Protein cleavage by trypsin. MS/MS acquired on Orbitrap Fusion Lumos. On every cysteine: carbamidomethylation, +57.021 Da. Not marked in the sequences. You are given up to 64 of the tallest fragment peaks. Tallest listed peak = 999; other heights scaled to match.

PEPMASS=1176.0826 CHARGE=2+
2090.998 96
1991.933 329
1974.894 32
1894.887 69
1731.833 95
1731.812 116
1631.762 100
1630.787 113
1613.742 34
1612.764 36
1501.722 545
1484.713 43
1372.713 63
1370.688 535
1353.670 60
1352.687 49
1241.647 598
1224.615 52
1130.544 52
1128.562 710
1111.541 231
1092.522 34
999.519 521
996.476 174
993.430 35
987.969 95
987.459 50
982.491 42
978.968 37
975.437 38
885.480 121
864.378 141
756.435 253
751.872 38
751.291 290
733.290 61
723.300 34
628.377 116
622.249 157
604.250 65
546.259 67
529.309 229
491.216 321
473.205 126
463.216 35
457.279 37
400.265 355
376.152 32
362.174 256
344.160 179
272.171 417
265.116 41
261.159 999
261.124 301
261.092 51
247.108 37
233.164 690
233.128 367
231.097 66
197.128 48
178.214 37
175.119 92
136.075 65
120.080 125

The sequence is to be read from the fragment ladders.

The precursor ion at m/z 1176.0826 carries charge 2+, so its neutral mass is 2350.151 Da.

Stepping through the y ions from the C-terminus, beginning from water plus a proton (19.018):
y1 175.119: +156.101 = R
y2 272.171: +97.052 = P
y3 400.265: +128.094 = K
y4 529.309: +129.044 = E
y5 628.377: +99.068 = V
y6 756.435: +128.058 = Q
y7 885.480: +129.045 = E
y8 999.519: +114.039 = N
y9 1128.562: +129.043 = E
y10 1241.647: +113.085 = L/I
y11 1370.688: +129.041 = E
y12 1501.722: +131.034 = M
y14 1731.812: +230.090 = a gap that fits E + T, or M + V (order open)
y15 1894.887: +163.075 = Y
y16 1991.933: +97.046 = P
y17 2090.998: +99.065 = V
How far from the last y ion to MH+? 260.16 = a gap that fits F + L/I (order open)

b ladder as read from the N-terminus, with a proton (1.007) as the base:
b2 261.159: +260.152 = a gap that fits F + L/I (order open)
b4 457.279: +196.120 = a gap that fits P + V (order open)

Result: [gap 260.152]VPY[gap 230.090]MELENEQVEKPR, incomplete where a mass is shown. Leu and Ile weigh the same, so both are written L.

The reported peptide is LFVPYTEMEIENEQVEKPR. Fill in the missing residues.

- LF: calculated 260.152, observed 260.152
- TE: calculated 230.090, observed 230.090
The peptide's calculated mass is 2350.151 Da.

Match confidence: 0.99
Fragment annotation: 120.080 imm. F; 136.075 imm. Y; 175.119 y1; 197.128 int(VP); 231.097 int(TE); 233.128 int(PY-28); 233.164 a2; 247.108 int(YT-18); 261.092 int(EM); 261.124 int(PY); 261.159 b2; 265.116 int(YT); 272.171 y2; 400.265 y3; 457.279 b4; 491.216 int(PYTE); 529.309 y4; 622.249 int(PYTEM); 628.377 y5; 751.291 int(PYTEME); 756.435 y6; 885.480 y7; 982.491 y8-17; 987.459 y16-18(2+); 987.969 y16-18(2+) iso1; 996.476 y16(2+); 999.519 y8; 1111.541 y9-17; 1128.562 y9; 1224.615 y10-17; 1241.647 y10; 1352.687 y11-18; 1353.670 y11-17; 1370.688 y11; 1484.713 y12-17; 1501.722 y12; 1612.764 y13-18; 1613.742 y13-17; 1731.812 y14; 1894.887 y15; 1974.894 y16-17; 1991.933 y16; 2090.998 y17